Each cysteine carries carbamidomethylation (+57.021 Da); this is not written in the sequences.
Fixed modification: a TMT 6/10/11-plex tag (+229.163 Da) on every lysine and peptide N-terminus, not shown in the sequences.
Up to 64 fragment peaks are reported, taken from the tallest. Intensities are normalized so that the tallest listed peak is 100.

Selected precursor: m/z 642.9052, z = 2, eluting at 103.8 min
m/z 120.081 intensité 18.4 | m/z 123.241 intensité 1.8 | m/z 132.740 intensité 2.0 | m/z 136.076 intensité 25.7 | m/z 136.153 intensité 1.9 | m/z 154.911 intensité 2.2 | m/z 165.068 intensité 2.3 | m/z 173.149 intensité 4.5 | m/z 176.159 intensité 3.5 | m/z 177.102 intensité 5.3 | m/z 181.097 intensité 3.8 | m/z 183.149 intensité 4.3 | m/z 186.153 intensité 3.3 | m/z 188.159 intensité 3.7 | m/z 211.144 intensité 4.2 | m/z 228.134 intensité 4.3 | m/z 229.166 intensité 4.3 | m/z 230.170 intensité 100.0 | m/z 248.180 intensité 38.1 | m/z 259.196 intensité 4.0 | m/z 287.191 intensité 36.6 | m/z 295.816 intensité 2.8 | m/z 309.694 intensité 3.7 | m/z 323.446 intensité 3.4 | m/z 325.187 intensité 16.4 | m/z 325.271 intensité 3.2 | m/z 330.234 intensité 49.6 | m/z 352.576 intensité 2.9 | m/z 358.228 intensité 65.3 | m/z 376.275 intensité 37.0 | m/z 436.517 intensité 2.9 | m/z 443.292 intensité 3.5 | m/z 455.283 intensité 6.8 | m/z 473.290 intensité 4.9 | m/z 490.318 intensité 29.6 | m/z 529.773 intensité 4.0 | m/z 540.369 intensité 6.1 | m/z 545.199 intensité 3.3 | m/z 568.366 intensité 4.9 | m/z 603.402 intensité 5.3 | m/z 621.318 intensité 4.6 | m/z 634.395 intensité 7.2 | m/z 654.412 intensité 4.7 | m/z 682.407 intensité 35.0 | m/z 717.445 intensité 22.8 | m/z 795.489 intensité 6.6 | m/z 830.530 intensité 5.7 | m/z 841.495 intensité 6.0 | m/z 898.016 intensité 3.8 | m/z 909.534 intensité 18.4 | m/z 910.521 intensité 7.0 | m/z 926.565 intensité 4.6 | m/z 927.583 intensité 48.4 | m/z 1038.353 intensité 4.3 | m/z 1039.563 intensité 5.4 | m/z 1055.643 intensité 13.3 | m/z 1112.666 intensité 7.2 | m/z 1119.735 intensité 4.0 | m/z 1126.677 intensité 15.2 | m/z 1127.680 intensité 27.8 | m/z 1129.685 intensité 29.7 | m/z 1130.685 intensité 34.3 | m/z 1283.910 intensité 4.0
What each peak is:
  376.275 y1
  490.318 y2
  603.402 y3
  717.445 y4
  830.530 y5
  927.583 y6
  287.191 b1
  358.228 b2
  455.283 b3
  568.366 b4
  682.407 b5
  795.489 b6
  909.534 b7
  473.290 y2-NH3
  259.196 a1
  330.234 a2
  540.369 a4
  654.412 a5
  634.395 parent-NH3++
  183.149 internal-PL-CO
  211.144 internal-PL
  228.134 internal-LN
  325.187 internal-PLN
  230.170 tag ion
Leading candidate: GAPLNINK (99%)
Elemental formula: C52[13C]8H103N13[15N]2O15 | Calculated monoisotopic mass: 1283.7967 Da | Explained intensity: 62% | Backbone bonds with an ion: 7 of 7 | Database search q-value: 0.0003 | From protein: TBC1 domain family member 5 (TBC1D5, Q92609) | Protein positions: 449-456 | Protein's organism: Homo sapiens | Measured neutral mass: 1283.796 Da | Stretches of unproven order: none

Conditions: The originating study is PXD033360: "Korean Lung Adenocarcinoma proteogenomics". The biological source of the sample is Homo sapiens. Conditions of this sample: material: lung tissue; clinical group: never-smoker lung adenocarcinoma without EGFR or ALK alteration; extract: tryptic peptides, high-pH reversed-phase fraction, global proteome; fraction: 12. Digestion: trypsin. Recorded with HCD fragmentation (instrument: Q Exactive).